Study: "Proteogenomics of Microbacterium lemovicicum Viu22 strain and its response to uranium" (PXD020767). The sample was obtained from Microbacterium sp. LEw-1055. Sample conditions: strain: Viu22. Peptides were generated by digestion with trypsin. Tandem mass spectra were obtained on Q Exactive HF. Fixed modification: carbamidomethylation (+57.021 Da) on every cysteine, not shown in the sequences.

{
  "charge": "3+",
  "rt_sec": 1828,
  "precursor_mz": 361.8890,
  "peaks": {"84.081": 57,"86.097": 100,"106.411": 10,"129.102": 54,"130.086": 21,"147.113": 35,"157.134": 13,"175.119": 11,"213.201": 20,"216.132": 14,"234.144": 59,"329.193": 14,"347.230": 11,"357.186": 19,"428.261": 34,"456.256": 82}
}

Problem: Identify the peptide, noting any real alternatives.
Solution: AREVPLAISK, probability 99%

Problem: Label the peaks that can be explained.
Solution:
84.081 → imm. K-NH3
86.097 → imm. L/I
129.102 → y1-H2O
130.086 → y1-NH3
147.113 → y1
216.132 → y2-H2O
234.144 → y2
329.193 → a3
347.230 → y3
357.186 → b3
428.261 → a4
456.256 → b4